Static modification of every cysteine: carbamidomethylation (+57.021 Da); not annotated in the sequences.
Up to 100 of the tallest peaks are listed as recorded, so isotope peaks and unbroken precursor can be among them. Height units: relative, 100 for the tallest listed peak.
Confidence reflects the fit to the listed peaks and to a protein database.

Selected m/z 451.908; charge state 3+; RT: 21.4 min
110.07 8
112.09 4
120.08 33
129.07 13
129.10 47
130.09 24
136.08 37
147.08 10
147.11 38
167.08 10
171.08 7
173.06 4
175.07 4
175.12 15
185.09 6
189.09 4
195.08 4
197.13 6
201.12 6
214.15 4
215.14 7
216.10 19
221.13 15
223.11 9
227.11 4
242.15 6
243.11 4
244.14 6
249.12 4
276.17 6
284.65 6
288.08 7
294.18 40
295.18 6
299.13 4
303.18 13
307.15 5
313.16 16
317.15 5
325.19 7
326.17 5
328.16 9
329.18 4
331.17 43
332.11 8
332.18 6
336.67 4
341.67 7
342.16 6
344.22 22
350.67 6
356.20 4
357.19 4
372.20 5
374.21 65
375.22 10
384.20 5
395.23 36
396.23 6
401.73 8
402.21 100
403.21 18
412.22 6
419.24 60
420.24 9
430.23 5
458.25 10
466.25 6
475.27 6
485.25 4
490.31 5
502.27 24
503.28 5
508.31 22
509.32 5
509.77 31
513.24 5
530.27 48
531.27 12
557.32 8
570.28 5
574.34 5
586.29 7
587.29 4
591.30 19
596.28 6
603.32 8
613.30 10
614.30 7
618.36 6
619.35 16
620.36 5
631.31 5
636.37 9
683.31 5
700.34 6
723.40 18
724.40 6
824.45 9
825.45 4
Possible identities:
1. RSSAQTSQLTFK: 0.99
Formula: C57H96N18O20; Calculated monoisotopic mass: 1352.7048 Da; Explained intensity: 67%; Bond coverage: 10 of 11; Residues the ladder does not order: R1-S2
What each peak is:
mz,ion
147.11,y1 +K
294.18,y2 +F
395.23,y3 +T
508.31,y4 +L
636.37,y5 +Q
723.40,y6 +S
824.45,y7 +T
244.14,b2 +RS
331.17,b3 +S
402.21,b4 +A
530.27,b5 +Q
631.31,b6 +T
129.10,y1-H2O
130.09,y1-NH3
276.17,y2-H2O
618.36,y5-H2O
619.35,y5-NH3
227.11,b2-NH3
313.16,b3-H2O
384.20,b4-H2O
513.24,b5-NH3
613.30,b6-H2O
307.15,b6-H2O++
700.34,b7-H2O
350.67,b7-H2O++
303.18,a3
374.21,a4
502.27,a5
603.32,a6
147.08,int(SS-CO)
171.08,int(TS-H2O)
175.07,int(SS)
189.09,int(TS)
197.13,int(LT-H2O)
214.15,int(QL-CO)
215.14,int(LT)
216.10,int(SQ)
221.13,int(TF-CO)
242.15,int(QL)
249.12,int(TF)
299.13,int(QTS-H2O)
317.15,int(QTS)
329.18,int(SQL)
430.23,int(TSQL)
112.09,imm(R-NH3)
120.08,imm(F)
295.18,y2 isotope
332.18,b3 isotope
375.22,a4 isotope
396.23,y3 isotope
403.21,b4 isotope
503.28,a5 isotope
509.32,y4 isotope
531.27,b5 isotope
724.40,y6 isotope
825.45,y7 isotope

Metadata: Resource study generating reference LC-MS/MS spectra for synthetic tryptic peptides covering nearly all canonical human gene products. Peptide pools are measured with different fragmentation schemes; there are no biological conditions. Experimental condition: run type: standard. Which fragmentation method? HCD. Sample: chemically synthesised peptides.